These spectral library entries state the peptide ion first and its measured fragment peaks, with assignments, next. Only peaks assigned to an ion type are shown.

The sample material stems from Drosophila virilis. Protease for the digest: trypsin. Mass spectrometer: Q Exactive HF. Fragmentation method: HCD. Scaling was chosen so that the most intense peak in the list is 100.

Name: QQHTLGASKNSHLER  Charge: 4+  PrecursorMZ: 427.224
```text
175.119 ... 25 y(1)+
239.114 ... 26 b(2)-H2O+
304.163 ... 22 y(2)+
377.157 ... 19 b(3)-NH3+
417.243 ... 54 y(3)+
442.242 ... 25 y(7)++
485.759 ... 52 y(8)++
549.788 ... 77 y(10)++
641.336 ... 57 y(5)+
648.316 ... 19 b(6)-NH3+
755.375 ... 100 y(6)+
```
Estimated probability: 0.99

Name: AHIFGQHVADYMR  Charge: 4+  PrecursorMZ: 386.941
```text
110.072 ... 67 immonium H
120.081 ... 25 immonium F
136.076 ... 100 immonium Y
175.119 ... 57 y(1)+
209.104 ... 89 b(2)+
289.133 ... 11 y(2)-NH3+
306.160 ... 95 y(2)+
322.189 ... 29 b(3)+
396.200 ... 40 b(7)++
445.735 ... 5 b(8)++
469.222 ... 21 y(3)+
584.250 ... 5 y(4)+
654.337 ... 22 b(6)+
```
Estimated probability: 0.99

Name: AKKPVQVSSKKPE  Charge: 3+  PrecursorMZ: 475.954
```text
183.113 ... 7 b(2)-NH3+
200.140 ... 28 b(2)+
245.114 ... 100 y(2)+
318.200 ... 5 b(6)-NH3++
325.186 ... 24 PVQ internal
338.187 ... 15 y(6)++
373.209 ... 21 y(3)+
424.255 ... 13 PVQV internal
431.262 ... 24 SSKK internal
442.749 ... 5 y(8)-H2O++
443.241 ... 11 y(8)-NH3++
451.749 ... 6 y(8)++
549.813 ... 47 y(10)++
588.336 ... 15 y(5)+
613.859 ... 44 y(11)++
652.419 ... 7 b(6)+
675.368 ... 36 y(6)+
774.438 ... 15 y(7)+
902.490 ... 6 y(8)+
```
Estimated probability: 0.99

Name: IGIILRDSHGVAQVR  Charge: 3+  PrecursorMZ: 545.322
```text
143.118 ... 4 a(2)+
171.113 ... 6 b(2)+
175.119 ... 6 y(1)+
284.194 ... 5 b(3)+
427.235 ... 6 y(8)++
473.282 ... 12 y(4)+
572.354 ... 6 y(5)+
619.343 ... 22 y(11)++
629.376 ... 34 y(6)+
675.885 ... 43 y(12)++
732.422 ... 25 y(13)++
760.938 ... 100 y(14)++
781.501 ... 8 b(7)+
```
Estimated probability: 0.99